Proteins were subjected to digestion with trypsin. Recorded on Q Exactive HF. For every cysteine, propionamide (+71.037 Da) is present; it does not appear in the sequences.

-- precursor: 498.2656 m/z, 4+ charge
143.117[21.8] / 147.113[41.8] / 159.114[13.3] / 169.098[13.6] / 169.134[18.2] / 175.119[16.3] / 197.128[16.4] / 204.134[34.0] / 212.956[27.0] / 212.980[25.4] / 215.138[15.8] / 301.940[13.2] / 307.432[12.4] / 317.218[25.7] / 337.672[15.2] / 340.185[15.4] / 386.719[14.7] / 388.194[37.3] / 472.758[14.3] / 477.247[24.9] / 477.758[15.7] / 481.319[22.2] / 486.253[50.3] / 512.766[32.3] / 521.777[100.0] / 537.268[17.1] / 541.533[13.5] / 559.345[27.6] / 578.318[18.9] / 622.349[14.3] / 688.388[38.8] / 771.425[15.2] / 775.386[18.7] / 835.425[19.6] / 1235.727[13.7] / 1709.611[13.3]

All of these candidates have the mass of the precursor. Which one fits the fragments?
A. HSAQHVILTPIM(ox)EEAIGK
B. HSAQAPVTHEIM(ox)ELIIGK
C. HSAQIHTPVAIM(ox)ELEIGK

Choice C (HSAQIHTPVAIM(ox)ELEIGK). b and y ions that find a matching peak: 4 for A, 4 for B and 13 for C.

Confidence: 0.99
Ion assignments: y1 147.11, y3 2+ 159.11, internal PV-CO 169.13, internal PV 197.13, y2 204.13, y3 317.22, b6 2+ 337.67, b7 2+ 388.19, b9-H2O 2+ 477.25, b9 2+ 486.25, b10-H2O 2+ 512.77, b10 2+ 521.78, y5 559.35, b11 2+ 578.32, y6 688.39, y7-CH4SO 771.43, b7 775.39, y7 835.43